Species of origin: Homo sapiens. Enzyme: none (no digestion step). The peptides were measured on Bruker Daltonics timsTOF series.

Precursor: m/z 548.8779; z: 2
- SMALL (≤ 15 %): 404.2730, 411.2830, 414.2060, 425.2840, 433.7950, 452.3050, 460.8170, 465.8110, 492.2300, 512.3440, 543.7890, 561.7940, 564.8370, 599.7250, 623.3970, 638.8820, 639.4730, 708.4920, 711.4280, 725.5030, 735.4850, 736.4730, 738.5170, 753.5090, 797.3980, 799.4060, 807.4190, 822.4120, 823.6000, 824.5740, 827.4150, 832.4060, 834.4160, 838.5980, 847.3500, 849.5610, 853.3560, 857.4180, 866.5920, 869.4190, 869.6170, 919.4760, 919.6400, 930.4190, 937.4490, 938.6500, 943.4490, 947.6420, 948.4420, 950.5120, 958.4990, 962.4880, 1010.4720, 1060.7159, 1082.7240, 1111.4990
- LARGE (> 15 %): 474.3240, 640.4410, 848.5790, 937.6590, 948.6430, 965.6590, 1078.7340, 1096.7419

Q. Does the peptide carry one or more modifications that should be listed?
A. None to report.

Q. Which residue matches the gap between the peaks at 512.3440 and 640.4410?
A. The spacing of 128.0970 matches lysine (K), whose residue mass is 128.0950.

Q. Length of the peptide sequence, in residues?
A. Number of residues: 9.

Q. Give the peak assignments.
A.
425.2840  b7-NH3^2
433.7950  b7^2
474.3240  b8-H2O^2
512.3440  b4
623.3970  b5-NH3
640.4410  b5
725.5030  a6
735.4850  b6-H2O
736.4730  b6-NH3
753.5090  b6
838.5980  a7
848.5790  b7-H2O
849.5610  b7-NH3
866.5920  b7
869.6170  y7
937.6590  a8
938.6500  a8 isotope
947.6420  b8-H2O
948.6430  b8-NH3
965.6590  b8
1096.7419  prec

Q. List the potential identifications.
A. QVKRKILVL
Match confidence: 0.99

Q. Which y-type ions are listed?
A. y7.

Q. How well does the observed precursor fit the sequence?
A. The theoretical value, m/z 548.8819, yields a relative error of -7.2 ppm.